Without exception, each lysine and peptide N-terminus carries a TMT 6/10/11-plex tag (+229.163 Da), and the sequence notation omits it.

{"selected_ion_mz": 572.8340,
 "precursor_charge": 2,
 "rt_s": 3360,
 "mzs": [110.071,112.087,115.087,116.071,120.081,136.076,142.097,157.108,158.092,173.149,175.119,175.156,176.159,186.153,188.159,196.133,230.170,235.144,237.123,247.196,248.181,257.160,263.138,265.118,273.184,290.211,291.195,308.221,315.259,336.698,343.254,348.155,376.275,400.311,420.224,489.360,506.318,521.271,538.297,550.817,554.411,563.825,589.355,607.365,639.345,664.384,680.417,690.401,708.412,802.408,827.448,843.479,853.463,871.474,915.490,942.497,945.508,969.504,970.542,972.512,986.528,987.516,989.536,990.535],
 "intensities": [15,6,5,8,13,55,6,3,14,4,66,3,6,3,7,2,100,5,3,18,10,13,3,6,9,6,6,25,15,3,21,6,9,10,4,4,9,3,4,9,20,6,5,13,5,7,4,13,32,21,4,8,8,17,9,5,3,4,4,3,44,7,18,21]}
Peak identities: 112.087 is imm(R-NH3), 136.076 is imm(Y), 157.108 is y1-H2O, 158.092 is y1-NH3, 175.119 is y1, 230.170 is intact tag, 235.144 is internal YV-CO, 237.123 is internal YT-CO, 257.160 is y2-NH3, 263.138 is internal YV, 265.118 is internal YT, 315.259 is a1, 343.254 is b1, 420.224 is y3-NH3, 506.318 is b2, 521.271 is y4-NH3, 538.297 is y4, 563.825 is p-H2O++, 589.355 is b3-H2O, 607.365 is b3, 639.345 is y5, 680.417 is a4, 690.401 is b4-H2O, 708.412 is b4, 802.408 is y6, 843.479 is a5, 853.463 is b5-H2O, 871.474 is b5, 970.542 is b6
Interpretation: IYTTYVR
Posterior probability: 99%
Monoisotopic mass: 1143.6491 Da; Precursor error: +3.8 ppm; Matched intensity: 58%; Bond coverage: 6 of 6; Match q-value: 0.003; From protein: 40S ribosomal protein S7 (PF3D7_1302800, Q8IET7); Residues: 68-74; Species: Plasmodium falciparum; Measured neutral mass: 1143.653 Da; Order not shown by the fragments: none

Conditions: The sample material stems from Plasmodium falciparum. Conditions of this sample: material: schizont-infected erythrocytes; genotype: PfAIP-2xFKBP-GFP with mCherry-FRB-BirA* ligase; extract: streptavidin enrichment of biotinylated proteins; method: TMT labelling, nanoLC-MS/MS Q Exactive Plus, positive DDA; mixed samples: rapalog-treated and untreated. The proteins were cleaved with trypsin.